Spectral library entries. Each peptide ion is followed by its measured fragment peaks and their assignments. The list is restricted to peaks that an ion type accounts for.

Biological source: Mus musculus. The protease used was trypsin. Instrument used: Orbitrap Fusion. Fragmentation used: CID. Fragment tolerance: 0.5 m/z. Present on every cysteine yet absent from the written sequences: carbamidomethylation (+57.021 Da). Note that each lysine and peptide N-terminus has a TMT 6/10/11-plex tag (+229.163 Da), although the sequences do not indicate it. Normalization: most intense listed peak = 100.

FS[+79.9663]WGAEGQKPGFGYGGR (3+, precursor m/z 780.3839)
446.2 3 b2-H3PO4
584.8 4 y9²⁺
632.3 3 b3-H3PO4
677.1 8 y11²⁺
716.7 2 b9-H3PO4²⁺
748.0 100 precursor-H3PO4³⁺
810.2 4 y8
898.3 6 y15²⁺
987.3 3 b6
Assignment confidence: 99%